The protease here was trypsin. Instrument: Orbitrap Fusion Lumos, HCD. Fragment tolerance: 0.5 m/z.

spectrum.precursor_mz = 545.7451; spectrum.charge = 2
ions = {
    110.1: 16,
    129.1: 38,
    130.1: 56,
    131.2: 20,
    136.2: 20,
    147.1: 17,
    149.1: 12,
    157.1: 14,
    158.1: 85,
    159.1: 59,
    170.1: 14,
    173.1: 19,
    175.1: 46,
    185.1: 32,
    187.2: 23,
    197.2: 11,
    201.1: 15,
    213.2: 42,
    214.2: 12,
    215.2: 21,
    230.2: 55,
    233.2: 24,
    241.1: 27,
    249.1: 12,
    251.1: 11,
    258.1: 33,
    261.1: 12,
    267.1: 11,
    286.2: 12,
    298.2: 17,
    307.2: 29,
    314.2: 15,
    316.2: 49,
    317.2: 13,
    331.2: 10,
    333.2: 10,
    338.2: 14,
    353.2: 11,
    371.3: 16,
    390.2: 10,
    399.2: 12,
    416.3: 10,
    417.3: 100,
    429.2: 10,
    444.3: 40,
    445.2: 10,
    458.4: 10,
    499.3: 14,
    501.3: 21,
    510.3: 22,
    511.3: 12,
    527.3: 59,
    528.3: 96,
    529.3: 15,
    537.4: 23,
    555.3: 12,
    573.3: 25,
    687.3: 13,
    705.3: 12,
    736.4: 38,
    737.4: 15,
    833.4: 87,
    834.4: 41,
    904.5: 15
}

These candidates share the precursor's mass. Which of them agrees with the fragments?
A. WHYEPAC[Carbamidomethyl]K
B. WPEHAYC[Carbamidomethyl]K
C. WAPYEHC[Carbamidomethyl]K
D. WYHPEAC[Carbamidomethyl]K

WAPYEHC[Carbamidomethyl]K, listed as C. Tally of matched b and y ions: 3 for A, 3 for B, 9 for C and 4 for D.

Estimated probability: 0.99
Marked peaks: 147.1 [y1], 307.2 [y2], 444.3 [y3], 573.3 [y4], 736.4 [y5], 833.4 [y6], 417.3 [y6^2], 904.5 [y7], 258.1 [b2], 129.1 [y1-H2O], 555.3 [y4-H2O], 230.2 [a2], 110.1 [imm(H)], 136.2 [imm(Y)], 445.2 [y3 M+1], 737.4 [y5 M+1], 834.4 [y6 M+1]